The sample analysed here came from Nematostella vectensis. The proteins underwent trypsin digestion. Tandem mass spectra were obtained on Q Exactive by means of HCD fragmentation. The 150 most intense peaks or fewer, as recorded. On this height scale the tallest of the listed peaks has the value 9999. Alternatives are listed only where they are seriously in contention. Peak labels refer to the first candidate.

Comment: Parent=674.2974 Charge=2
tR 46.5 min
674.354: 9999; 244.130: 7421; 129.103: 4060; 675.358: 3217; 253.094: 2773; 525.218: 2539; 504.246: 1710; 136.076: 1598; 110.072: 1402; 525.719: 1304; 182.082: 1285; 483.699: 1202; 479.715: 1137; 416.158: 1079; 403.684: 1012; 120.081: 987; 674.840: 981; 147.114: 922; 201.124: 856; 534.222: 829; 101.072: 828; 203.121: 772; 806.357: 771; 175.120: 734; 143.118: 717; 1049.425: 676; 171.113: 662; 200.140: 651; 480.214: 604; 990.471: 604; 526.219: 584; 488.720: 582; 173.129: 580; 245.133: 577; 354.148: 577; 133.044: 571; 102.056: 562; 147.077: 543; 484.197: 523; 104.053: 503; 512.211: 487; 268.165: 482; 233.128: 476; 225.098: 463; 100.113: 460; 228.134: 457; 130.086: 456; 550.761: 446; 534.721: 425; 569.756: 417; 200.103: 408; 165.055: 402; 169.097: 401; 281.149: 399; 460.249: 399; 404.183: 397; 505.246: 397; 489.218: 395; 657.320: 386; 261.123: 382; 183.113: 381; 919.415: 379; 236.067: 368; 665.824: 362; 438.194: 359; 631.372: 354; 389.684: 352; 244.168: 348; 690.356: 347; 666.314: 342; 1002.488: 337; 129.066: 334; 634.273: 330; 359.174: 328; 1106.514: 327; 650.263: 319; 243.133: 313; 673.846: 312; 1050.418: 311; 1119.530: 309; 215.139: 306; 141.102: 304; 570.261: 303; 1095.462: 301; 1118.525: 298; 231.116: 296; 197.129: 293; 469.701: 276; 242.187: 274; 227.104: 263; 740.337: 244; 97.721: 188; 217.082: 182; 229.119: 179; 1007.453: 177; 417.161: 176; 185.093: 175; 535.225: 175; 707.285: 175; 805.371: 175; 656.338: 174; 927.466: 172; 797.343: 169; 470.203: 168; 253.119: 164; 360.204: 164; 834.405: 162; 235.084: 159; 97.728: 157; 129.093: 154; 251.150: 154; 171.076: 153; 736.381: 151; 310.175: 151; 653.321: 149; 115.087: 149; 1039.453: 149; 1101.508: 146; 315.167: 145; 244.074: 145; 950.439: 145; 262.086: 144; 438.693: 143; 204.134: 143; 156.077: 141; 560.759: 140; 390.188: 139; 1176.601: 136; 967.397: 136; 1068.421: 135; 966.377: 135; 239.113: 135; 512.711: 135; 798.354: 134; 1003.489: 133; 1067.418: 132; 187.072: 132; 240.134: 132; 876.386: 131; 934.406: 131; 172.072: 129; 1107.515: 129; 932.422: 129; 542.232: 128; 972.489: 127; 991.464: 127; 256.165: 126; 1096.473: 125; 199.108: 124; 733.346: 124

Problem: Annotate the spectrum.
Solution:
mz,ion
182.082,y1
281.149,y2
542.232,y4
932.422,y8
253.094,b2
416.158,b3
650.263,b5
707.285,b6
354.148,b6^2
806.357,b7
403.684,b7^2
966.377,b8
483.699,b8^2
1067.418,b9
534.222,b9^2
235.084,b2-H2O
1049.425,b9-H2O
525.218,b9-H2O^2
225.098,a2
110.072,imm H
133.044,imm C(cam)
136.076,imm Y
404.183,b7^2 iso1
417.161,b3 iso1
484.197,b8^2 iso1
525.719,b9-H2O^2 iso1
526.219,b9-H2O^2 iso2
534.721,b9^2 iso1
535.225,b9^2 iso2
1068.421,b9 iso1

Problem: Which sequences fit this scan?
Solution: {"DHYPHGVC(cam)TVY": "confident"}

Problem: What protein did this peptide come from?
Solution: F-actin-capping protein subunit alpha (NEMVEDRAFT_v1g242138, A7S181), residues 133 to 143 (not unique: other genes encoding it, 1).

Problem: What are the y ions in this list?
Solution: y1, y2, y4 and y8.

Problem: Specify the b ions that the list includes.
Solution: b2, b3, b5, b6, b7, b8 and b9.

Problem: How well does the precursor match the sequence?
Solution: Calculated m/z 674.2930 implies an error of +6.6 ppm.